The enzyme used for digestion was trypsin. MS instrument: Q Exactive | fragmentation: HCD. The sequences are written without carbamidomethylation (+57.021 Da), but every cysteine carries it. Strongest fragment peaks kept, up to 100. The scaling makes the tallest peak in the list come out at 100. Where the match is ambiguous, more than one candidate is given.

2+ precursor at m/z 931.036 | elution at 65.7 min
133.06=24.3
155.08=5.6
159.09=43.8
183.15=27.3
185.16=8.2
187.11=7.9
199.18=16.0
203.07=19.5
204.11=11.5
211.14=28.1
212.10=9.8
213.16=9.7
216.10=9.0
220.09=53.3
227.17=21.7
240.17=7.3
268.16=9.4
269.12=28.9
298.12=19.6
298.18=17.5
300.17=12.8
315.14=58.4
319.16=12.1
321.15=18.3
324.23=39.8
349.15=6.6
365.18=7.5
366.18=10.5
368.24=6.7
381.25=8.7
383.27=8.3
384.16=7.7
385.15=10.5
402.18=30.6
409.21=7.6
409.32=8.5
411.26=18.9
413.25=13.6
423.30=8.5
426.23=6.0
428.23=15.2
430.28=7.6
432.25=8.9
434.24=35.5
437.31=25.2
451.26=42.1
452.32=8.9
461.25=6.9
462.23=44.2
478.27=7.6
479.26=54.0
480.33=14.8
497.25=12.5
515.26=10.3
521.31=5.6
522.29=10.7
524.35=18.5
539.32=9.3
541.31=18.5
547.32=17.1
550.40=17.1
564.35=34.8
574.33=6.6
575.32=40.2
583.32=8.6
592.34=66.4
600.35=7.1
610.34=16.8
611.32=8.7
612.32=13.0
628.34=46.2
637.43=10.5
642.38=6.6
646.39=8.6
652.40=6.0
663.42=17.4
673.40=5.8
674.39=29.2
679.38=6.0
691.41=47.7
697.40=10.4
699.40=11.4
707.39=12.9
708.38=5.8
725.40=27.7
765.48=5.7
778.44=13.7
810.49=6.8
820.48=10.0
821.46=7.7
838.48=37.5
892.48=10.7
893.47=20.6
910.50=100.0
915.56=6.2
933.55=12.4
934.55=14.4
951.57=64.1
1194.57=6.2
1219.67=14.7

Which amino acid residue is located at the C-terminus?
Asparagine, N.

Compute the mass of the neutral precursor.
Neutral mass: 1860.057 Da; formula: (m/z − 1.00728) × 2.

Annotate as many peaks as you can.
y1 = 133.06 | imm W = 159.09 | a2 = 199.18 | y2-NH3 = 203.07 | y2 = 220.09 | b2 = 227.17 | int. GPI = 268.16 | int. PNG = 269.12 | int. SPL = 298.18 | y3 = 319.16 | int. PLI = 324.23 | int. PNGP = 366.18 | int. GPIL = 381.25 | int. WQS-H2O = 384.16 | int. WQS = 402.18 | int. SPLI = 411.26 | b3 = 413.25 | int. PILV = 423.30 | int. QSPL = 426.23 | int. IWQ = 428.23 | y4 = 432.25 | int. PNGPI = 479.26 | int. IWQS = 515.26 | b4 = 541.31 | int. PLIPNG = 592.34 | a5 = 600.35 | b5-NH3 = 611.32 | b5 = 628.34 | y6 = 642.38 | a6 = 697.40 | y7 = 699.40 | b6-H2O = 707.39 | b6 = 725.40 | a7 = 810.49 | b7-NH3 = 821.46 | b7 = 838.48 | y9-H2O = 892.48 | y9-NH3 = 893.47 | y9 = 910.50 | b8-H2O = 933.55 | b8-NH3 = 934.55 | b8 = 951.57 | b11 = 1219.67

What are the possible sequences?
IIWQSPLIPNGPILVSN
Match confidence: 99%

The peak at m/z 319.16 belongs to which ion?
You are looking at y3 at m/z 319.16, which corresponds to the last 3 residues (VSN), charge 1+.

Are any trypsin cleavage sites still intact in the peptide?
There are none.

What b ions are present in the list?
b2, b3, b4, b5, b6, b7, b8 and b11.

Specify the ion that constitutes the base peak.
The signal at m/z 910.50 corresponds to y9, namely the last 9 residues (PNGPILVSN), charge 1+.